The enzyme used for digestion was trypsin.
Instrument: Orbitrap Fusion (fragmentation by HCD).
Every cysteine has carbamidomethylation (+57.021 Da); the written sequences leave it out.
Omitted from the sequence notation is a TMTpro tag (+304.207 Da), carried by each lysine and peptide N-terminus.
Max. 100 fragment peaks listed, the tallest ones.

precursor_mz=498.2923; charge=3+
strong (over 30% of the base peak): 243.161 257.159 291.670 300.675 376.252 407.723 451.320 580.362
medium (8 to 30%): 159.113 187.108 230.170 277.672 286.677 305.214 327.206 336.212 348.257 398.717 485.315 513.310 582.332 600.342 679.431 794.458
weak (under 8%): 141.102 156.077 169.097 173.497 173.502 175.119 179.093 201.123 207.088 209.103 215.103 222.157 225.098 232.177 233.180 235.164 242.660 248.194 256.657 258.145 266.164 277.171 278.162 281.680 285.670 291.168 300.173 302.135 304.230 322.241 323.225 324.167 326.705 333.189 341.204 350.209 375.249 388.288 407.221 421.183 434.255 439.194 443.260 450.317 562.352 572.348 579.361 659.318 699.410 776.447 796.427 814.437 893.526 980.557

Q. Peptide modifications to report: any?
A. No, none to report.

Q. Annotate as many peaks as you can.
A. y1 +K at 451.320, y2 +E at 580.362, y3 +V at 679.431, y4 +D at 794.458, y5 +V at 893.526, y6 +S at 980.557, b1 +A at 376.252, b2 +H at 513.310, b2²⁺ at 257.159, b3 +S at 600.342, b3²⁺ at 300.675, b4 +V at 699.410, b4²⁺ at 350.209, b5 +D at 814.437, b5²⁺ at 407.723, y2-H2O at 562.352, y2-H2O²⁺ at 281.680, y4-H2O at 776.447, b3-H2O at 582.332, b3-H2O²⁺ at 291.670, b4-H2O²⁺ at 341.204, b5-H2O at 796.427, b5-H2O²⁺ at 398.717, a1 at 348.257, a2 at 485.315, a3 at 572.348, int. SV-CO at 159.113, int. SV-H2O at 169.097, int. SV at 187.108, int. HS-H2O at 207.088, int. VD at 215.103, int. HS at 225.098, int. SVD at 302.135, int. HSV at 324.167, int. HSVD at 439.194, cleaved tag at 305.214

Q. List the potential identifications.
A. AHSVDVEK
Estimated probability: 99%
Runners-up: none close

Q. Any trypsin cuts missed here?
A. None were missed.

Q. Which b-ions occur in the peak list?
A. b1, b2, b3, b4 and b5.